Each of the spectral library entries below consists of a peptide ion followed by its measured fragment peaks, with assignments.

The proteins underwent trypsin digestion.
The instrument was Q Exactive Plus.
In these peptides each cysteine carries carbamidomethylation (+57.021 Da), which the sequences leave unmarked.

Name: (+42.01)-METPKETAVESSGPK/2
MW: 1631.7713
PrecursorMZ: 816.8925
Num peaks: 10
129.102 16 y1-H2O
226.154 37 y2-H2O
301.187 11 y3
303.100 23 b2
604.291 16 y6
615.322 42 y12²⁺
774.400 16 y8
875.441 41 y9
1004.499 39 y10
1229.632 100 y12
Reliability: 99%

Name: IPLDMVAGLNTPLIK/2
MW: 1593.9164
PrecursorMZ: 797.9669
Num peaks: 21
110.071 11
120.081 36
129.102 14 y1-H2O
136.075 23
147.113 15 y1
183.149 53 a2
211.143 65 b2
252.155 12
260.197 11 y2
324.228 14 b3
326.170 100 internal PLD
439.251 11 b4
457.210 41 internal PLDM
470.335 65 y4
556.280 15 internal PLDMV
855.527 50 y8
926.565 88 y9
1004.394 12
1025.622 14 y10
1156.673 22 y11
1271.707 16 y12
Reliability: 99%

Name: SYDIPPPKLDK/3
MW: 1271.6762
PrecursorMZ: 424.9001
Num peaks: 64
98.060 10
101.071 5
102.055 9
110.071 36
116.071 13
120.081 25
126.055 5
129.102 28 y1-H2O
130.086 10 y1-NH3
131.081 4
136.076 62 immonium Y
143.081 6
143.118 4
146.060 10
147.112 21 y1
157.061 3
160.076 4
161.092 32
175.119 29
177.102 4
178.086 9
185.164 4
189.086 19
197.128 5
199.180 68
201.123 37
223.107 72 a2
223.128 5
227.175 12
228.134 3
237.122 4
244.092 5
247.109 3
251.101 10 b2
257.160 3
260.197 4
265.117 5
285.132 4
303.144 38
335.148 37
337.145 5
349.218 3 y6²⁺
370.244 5
397.741 15 y7²⁺
416.228 4
444.293 17
460.270 3
466.242 4
494.238 4
506.271 3 b9²⁺
515.327 3
551.319 4 internal PPKLD
555.298 5
575.289 4
600.371 11 y5
602.360 5
604.261 4
620.280 44
621.283 100
659.314 16
697.424 32 y6
734.363 13
746.348 14
794.478 19 y7
Reliability: 99%

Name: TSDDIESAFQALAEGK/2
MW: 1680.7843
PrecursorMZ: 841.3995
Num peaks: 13
120.081 54 immonium F
129.102 24 y1-H2O
136.075 23
189.086 16 b2
204.133 18 y2
292.922 17
404.213 32 y4
419.138 64 b4
588.329 24 y6
716.383 18 y7
934.495 23 y9
1021.524 25 y10
1150.574 100 y11
Reliability: 99%